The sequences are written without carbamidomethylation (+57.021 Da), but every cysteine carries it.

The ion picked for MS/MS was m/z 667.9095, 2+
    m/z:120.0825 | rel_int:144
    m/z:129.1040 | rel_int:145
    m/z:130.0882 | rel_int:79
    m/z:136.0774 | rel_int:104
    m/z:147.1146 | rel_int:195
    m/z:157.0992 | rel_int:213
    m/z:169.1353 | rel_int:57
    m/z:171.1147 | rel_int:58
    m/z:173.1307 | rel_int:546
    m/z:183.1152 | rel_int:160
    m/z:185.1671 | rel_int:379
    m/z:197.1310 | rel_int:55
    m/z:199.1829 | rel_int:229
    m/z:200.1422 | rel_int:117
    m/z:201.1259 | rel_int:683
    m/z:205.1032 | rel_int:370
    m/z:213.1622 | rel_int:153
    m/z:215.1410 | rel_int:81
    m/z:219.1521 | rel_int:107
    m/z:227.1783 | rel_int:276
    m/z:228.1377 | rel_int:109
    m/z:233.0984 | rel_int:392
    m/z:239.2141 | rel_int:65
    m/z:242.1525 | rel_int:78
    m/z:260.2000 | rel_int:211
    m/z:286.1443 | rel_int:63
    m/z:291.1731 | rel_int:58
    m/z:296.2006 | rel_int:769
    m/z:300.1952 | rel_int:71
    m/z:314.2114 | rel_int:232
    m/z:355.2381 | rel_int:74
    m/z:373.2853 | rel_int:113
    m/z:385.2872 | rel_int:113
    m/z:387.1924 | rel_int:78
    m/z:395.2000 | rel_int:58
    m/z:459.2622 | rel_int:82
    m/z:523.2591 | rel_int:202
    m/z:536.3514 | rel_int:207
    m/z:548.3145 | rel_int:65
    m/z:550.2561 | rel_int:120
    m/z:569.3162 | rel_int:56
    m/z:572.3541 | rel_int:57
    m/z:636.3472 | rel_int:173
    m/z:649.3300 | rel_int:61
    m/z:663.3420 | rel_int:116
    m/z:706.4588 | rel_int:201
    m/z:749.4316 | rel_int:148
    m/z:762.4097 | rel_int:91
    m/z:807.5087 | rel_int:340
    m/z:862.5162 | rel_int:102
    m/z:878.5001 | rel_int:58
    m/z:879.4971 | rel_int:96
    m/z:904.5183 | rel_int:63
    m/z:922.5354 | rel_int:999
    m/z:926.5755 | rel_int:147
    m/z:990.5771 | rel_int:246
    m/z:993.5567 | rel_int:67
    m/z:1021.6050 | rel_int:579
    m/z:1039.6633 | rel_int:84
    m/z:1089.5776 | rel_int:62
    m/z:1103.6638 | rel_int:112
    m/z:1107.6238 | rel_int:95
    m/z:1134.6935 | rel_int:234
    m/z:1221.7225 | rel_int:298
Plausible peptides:
  ISLVDTGIYILK, probability 0.99
PTMs: none
Chemical formula: C63H107N13O18
Calculated monoisotopic mass: 1333.7857 Da
Intensity explained: 63%
From protein: MBL fold metallo-hydrolase (RAK27_10175, A0AAW9JTX6)
Position in protein: 6-17
Species: Carnobacterium maltaromaticum
Measured neutral mass: 1333.804 Da
Residues the ladder does not order: G7-I8
Identified fragments:
  922.54 y8+
  296.20 b3-H2O+
  201.13 b2+
  1021.61 y9+
  173.13 a2+
  185.17 LV-CO internal
  807.51 y7+
  1221.72 y11+
  227.18 IL internal
  1134.69 y10+
  314.21 b3+
  199.18 IL-CO internal
  260.20 y2+
  536.35 y4+
  706.46 y6+
  147.11 y1+
  183.12 b2-H2O+
  213.16 LV internal
  129.10 y1-H2O+
  373.29 y3+
  136.08 immonium Y
  130.09 y1-NH3+
  387.19 DTGI internal
  300.20 SLV internal
  904.52 y8-H2O+
  171.11 GI internal
Looks chimeric with: TMIGALLLGATM[Oxidation]K [z=2] - b2+ 233.10, y3+ 395.20, y5+ 523.26, y6+ 636.35, y7+ 749.43, y8+ 862.52, y10+ 990.58, y11+ 1103.66

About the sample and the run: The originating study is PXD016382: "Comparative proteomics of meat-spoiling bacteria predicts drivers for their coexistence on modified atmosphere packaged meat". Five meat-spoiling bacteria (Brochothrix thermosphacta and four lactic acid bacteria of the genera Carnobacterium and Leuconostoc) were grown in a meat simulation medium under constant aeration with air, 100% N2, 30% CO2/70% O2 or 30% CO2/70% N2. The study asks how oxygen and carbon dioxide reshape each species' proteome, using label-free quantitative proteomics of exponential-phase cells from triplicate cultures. Experimental condition: material: bacterial cells; medium: meat simulation medium; time: exponential growth phase. Proteolysis: trypsin. Instrument = Q Exactive HF-X; fragmentation = HCD.